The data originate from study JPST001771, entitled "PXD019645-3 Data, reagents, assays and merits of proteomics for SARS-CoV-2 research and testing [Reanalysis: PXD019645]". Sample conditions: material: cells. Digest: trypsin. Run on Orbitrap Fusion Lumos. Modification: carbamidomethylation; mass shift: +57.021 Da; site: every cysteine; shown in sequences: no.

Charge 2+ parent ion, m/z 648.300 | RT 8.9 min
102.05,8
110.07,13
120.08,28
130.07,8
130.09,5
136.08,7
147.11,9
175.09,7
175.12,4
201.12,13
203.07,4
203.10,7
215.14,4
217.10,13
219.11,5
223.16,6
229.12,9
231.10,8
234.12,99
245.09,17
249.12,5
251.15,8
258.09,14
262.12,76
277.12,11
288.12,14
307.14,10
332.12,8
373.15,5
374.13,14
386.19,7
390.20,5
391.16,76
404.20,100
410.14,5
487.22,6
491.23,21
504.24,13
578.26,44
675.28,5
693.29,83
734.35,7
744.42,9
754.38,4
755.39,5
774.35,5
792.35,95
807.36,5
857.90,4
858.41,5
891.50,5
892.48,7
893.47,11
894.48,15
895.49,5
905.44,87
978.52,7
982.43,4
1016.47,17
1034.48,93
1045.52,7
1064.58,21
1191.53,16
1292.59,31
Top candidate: NFELVDSSPCK
Est. probability: 0.99
PTMs: only the fixed ones | Formula: C55H86N14O20S | Backbone bonds with an ion: 9 of 10 | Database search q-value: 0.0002
Peaks accounted for: y1 (147.11), y2 (307.14), y3 (404.20), y4 (491.23), y5 (578.26), y6 (693.29), y7 (792.35), y8 (905.44), y9 (1034.48), b2 (262.12), b3 (391.16), b4 (504.24), y1-NH3 (130.09), y3-H2O (386.19), y6-H2O (675.28), y7-H2O (774.35), y9-H2O (1016.47), b2-NH3 (245.09), b3-H2O (373.15), b3-NH3 (374.13), b4-NH3 (487.22), a2 (234.12), int(DS) (203.07), int(FE-CO) (249.12), int(PC) (258.09), int(FE) (277.12), int(FEL) (390.20), imm. E (102.05), imm. F (120.08)